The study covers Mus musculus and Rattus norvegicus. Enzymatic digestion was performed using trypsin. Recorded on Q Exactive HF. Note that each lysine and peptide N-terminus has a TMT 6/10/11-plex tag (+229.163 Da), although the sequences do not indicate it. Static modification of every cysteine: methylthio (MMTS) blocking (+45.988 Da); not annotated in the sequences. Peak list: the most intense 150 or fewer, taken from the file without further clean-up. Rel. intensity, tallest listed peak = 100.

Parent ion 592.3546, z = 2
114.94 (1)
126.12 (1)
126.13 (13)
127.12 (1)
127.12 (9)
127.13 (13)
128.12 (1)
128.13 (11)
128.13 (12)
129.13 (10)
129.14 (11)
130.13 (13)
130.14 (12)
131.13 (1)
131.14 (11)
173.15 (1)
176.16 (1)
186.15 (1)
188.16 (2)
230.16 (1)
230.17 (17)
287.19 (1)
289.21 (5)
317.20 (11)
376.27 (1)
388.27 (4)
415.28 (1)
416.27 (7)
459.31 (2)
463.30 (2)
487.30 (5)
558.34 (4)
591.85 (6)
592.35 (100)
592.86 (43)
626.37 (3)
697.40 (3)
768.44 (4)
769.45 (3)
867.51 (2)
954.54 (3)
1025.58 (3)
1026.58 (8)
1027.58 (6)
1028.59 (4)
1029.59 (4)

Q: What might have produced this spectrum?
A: SVAAYSK - 0.99

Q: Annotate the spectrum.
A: {"376.27": "y1", "463.30": "y2", "626.37": "y3", "697.40": "y4", "768.44": "y5", "867.51": "y6", "317.20": "b1", "416.27": "b2", "487.30": "b3", "558.34": "b4", "289.21": "a1", "388.27": "a2", "459.31": "a3", "592.35": "prec(2+)", "230.17": "intact tag", "126.12": "reporter", "126.13": "reporter", "127.12": "reporter", "127.12": "reporter", "127.13": "reporter", "128.12": "reporter", "128.13": "reporter", "128.13": "reporter", "129.13": "reporter", "129.14": "reporter", "130.13": "reporter", "130.14": "reporter", "131.13": "reporter", "131.14": "reporter", "592.86": "prec(2+)+i", "769.45": "y5+i"}

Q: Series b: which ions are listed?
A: b1, b2, b3 and b4.

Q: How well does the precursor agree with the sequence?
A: Using the theoretical m/z of 592.3580, one obtains an error of -5.7 ppm.

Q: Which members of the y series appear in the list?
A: y1, y2, y3, y4, y5 and y6.